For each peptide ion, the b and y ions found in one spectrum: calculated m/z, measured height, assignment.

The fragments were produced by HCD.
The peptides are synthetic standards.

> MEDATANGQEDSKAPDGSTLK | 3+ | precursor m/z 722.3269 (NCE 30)
1) 147.113 (23) "y1"
2) 261.090 (48) "b2"
3) 376.117 (48) "b3"
4) 502.275 (9) "y10²⁺"
5) 505.298 (28) "y5"
6) 688.339 (9) "y13²⁺"
7) 716.849 (23) "y14²⁺"
8) 717.378 (70) "y7"
9) 773.871 (60) "y15²⁺"
10) 788.415 (34) "y8"
11) 809.389 (65) "y16²⁺"
12) 859.913 (79) "y17²⁺"
13) 895.432 (33) "y18²⁺"
14) 952.945 (100) "y19²⁺"
15) 1003.542 (12) "y10"
16) 1017.467 (46) "y20²⁺"
17) 1118.569 (14) "y11"

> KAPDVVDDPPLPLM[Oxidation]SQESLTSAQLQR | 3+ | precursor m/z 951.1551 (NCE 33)
1) 175.119 (46) "y1"
2) 303.178 (21) "y2"
3) 412.219 (8) "b4"
4) 416.262 (17) "y3"
5) 469.235 (18) "b9²⁺"
6) 511.287 (13) "b5"
7) 544.320 (23) "y4"
8) 615.357 (17) "y5"
9) 622.830 (7) "b12²⁺"
10) 702.389 (58) "y6"
11) 725.383 (22) "b7"
12) 803.437 (93) "y7"
13) 840.410 (100) "b8"
14) 852.933 (31) "y15²⁺"
15) 909.475 (9) "y16²⁺"
16) 916.521 (35) "y8"
17) 937.463 (13) "b9"
18) 1003.553 (77) "y9"
19) 1006.528 (14) "y18²⁺"
20) 1132.596 (64) "y10"
21) 1147.599 (81) "b11"
22) 1260.654 (21) "y11"
23) 1347.686 (45) "y12"
24) 1704.859 (11) "y15"

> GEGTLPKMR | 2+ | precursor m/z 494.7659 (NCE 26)
1) 175.119 (6) "y1"
2) 187.071 (14) "b2"
3) 244.093 (4) "b3"
4) 345.140 (12) "b4"
5) 373.223 (5) "y6²⁺"
6) 401.734 (57) "y7²⁺"
7) 458.225 (6) "b5"
8) 531.307 (100) "y4"
9) 644.391 (22) "y5"
10) 745.439 (5) "y6"
11) 802.460 (44) "y7"

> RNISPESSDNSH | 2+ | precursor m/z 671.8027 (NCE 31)
1) 156.077 (100) "y1"
2) 243.109 (27) "y2"
3) 271.151 (2) "b2"
4) 357.152 (18) "y3"
5) 384.235 (7) "b3"
6) 471.267 (23) "b4"
7) 472.179 (7) "y4"
8) 559.211 (5) "y5"
9) 594.268 (7) "b11²⁺"
10) 646.243 (9) "y6"
11) 697.363 (21) "b6"
12) 775.285 (2) "y7"
13) 784.395 (10) "b7"
14) 871.427 (7) "b8"
15) 872.338 (12) "y8"
16) 959.370 (5) "y9"
17) 986.454 (40) "b9"
18) 1100.497 (26) "b10"
19) 1186.497 (1) "y11"
20) 1187.529 (43) "b11"

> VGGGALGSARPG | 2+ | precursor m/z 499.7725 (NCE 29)
1) 157.097 (14) "b2"
2) 173.092 (13) "y2"
3) 214.119 (6) "b3"
4) 271.140 (6) "b4"
5) 329.188 (9) "y7²⁺"
6) 329.193 (9) "y3"
7) 342.177 (16) "b5"
8) 364.706 (1) "y8²⁺"
9) 400.230 (8) "y4"
10) 413.730 (2) "b10²⁺"
11) 421.728 (2) "y10²⁺"
12) 450.238 (3) "y11²⁺"
13) 455.261 (8) "b6"
14) 462.257 (2) "b11²⁺"
15) 487.262 (19) "y5"
16) 512.283 (1) "b7"
17) 544.284 (100) "y6"
18) 657.368 (50) "y7"
19) 728.405 (11) "y8"
20) 785.426 (9) "y9"
21) 826.453 (8) "b10"
22) 842.448 (17) "y10"
23) 899.469 (40) "y11"

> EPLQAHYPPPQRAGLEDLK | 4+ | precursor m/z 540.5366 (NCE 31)
1) 147.113 (17) "y1"
2) 260.197 (62) "y2"
3) 375.224 (4) "y3"
4) 408.563 (3) "y11³⁺"
5) 440.914 (6) "y12³⁺"
6) 504.266 (2) "y4"
7) 515.288 (2) "y9²⁺"
8) 539.282 (1) "b5"
9) 540.955 (10) "y14³⁺"
10) 563.814 (41) "y10²⁺"
11) 564.634 (12) "y15³⁺"
12) 595.641 (2) "b16³⁺"
13) 607.320 (10) "y16³⁺"
14) 612.341 (67) "y11²⁺"
15) 645.015 (17) "y17³⁺"
16) 660.867 (100) "y12²⁺"
17) 674.372 (1) "y6"
18) 677.365 (1) "y18³⁺"
19) 742.399 (24) "y13²⁺"
20) 745.409 (1) "y7"
21) 810.928 (3) "y14²⁺"
22) 846.447 (2) "y15²⁺"
23) 1126.621 (6) "y10"
24) 1223.674 (5) "y11"
25) 1320.727 (3) "y12"

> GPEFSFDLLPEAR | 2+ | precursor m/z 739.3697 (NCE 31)
1) 155.081 (39) "b2"
2) 175.119 (49) "y1"
3) 246.156 (26) "y2"
4) 284.124 (64) "b3"
5) 431.193 (16) "b4"
6) 472.251 (100) "y4"
7) 585.336 (37) "y5"
8) 698.420 (43) "y6"
9) 710.859 (11) "y12²⁺"
10) 813.446 (60) "y7"
11) 960.515 (68) "y8"
12) 1047.547 (91) "y9"
13) 1194.615 (52) "y10"
14) 1323.658 (19) "y11"

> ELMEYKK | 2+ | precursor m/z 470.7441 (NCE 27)
1) 147.113 (100) "y1"
2) 243.134 (38) "b2"
3) 275.208 (32) "y2"
4) 349.681 (28) "y5²⁺"
5) 406.223 (31) "y6²⁺"
6) 438.271 (62) "y3"
7) 567.314 (82) "y4"
8) 698.354 (97) "y5"
9) 794.375 (38) "b6"

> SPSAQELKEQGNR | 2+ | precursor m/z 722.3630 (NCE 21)
1) 175.119 (3) "y1"
2) 343.161 (4) "b4"
3) 474.242 (11) "y4"
4) 586.805 (6) "y10²⁺"
5) 600.262 (3) "b6"
6) 603.284 (20) "y5"
7) 630.321 (29) "y11²⁺"
8) 678.847 (4) "y12²⁺"
9) 713.346 (100) "b7"
10) 731.379 (17) "y6"
11) 841.441 (12) "b8"
12) 844.464 (5) "y7"
13) 970.484 (11) "b9"

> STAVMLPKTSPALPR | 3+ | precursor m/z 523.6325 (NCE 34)
1) 175.119 (9) "y1"
2) 189.087 (24) "b2"
3) 260.124 (13) "b3"
4) 272.172 (10) "y2"
5) 277.176 (13) "y5²⁺"
6) 320.692 (1) "y6²⁺"
7) 359.193 (6) "b4"
8) 385.256 (4) "y3"
9) 435.264 (11) "y8²⁺"
10) 456.293 (10) "y4"
11) 483.790 (77) "y9²⁺"
12) 540.332 (15) "y10²⁺"
13) 553.346 (41) "y5"
14) 605.852 (18) "y11²⁺"
15) 640.378 (28) "y6"
16) 655.387 (14) "y12²⁺"
17) 690.905 (28) "y13²⁺"
18) 741.425 (69) "y7"
19) 741.429 (69) "y14²⁺"
20) 869.520 (15) "y8"
21) 966.573 (100) "y9"
22) 1079.657 (6) "y10"
23) 1210.698 (4) "y11"

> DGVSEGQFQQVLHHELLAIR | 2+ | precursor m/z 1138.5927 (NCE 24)
1) 175.119 (60) "y1"
2) 288.203 (17) "y2"
3) 359.240 (25) "y3"
4) 585.408 (26) "y5"
5) 851.510 (100) "y7"
6) 894.997 (34) "y15²⁺"
7) 988.569 (52) "y8"
8) 1003.034 (40) "y17²⁺"
9) 1081.079 (98) "y19²⁺"
10) 1101.653 (66) "y9"
11) 1200.721 (27) "y10"
12) 1328.780 (20) "y11"
13) 1425.676 (24) "b13"
14) 1456.838 (27) "y12"
15) 1562.735 (22) "b14"

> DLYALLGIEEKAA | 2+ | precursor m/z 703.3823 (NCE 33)
1) 161.092 (12) "y2"
2) 229.118 (53) "b2"
3) 289.187 (34) "y3"
4) 392.182 (90) "b3"
5) 415.735 (1) "y8²⁺"
6) 418.230 (21) "y4"
7) 463.219 (100) "b4"
8) 472.277 (1) "y9²⁺"
9) 547.272 (20) "y5"
10) 576.303 (41) "b5"
11) 589.327 (1) "y11²⁺"
12) 660.356 (10) "y6"
13) 689.387 (9) "b6"
14) 717.378 (62) "y7"
15) 746.408 (10) "b7"
16) 830.462 (35) "y8"
17) 859.492 (3) "b8"
18) 943.546 (20) "y9"
19) 988.535 (1) "b9"
20) 1014.583 (19) "y10"
21) 1117.578 (1) "b10"
22) 1177.646 (9) "y11"

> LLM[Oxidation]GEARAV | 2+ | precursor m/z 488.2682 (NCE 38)
1) 118.086 (3) "y1"
2) 189.123 (2) "y2"
3) 227.175 (20) "b2"
4) 345.224 (5) "y3"
5) 374.211 (2) "b3"
6) 416.262 (50) "y4"
7) 431.726 (2) "y8²⁺"
8) 545.304 (11) "y5"
9) 602.326 (100) "y6"
10) 749.361 (48) "y7"
11) 862.445 (7) "y8"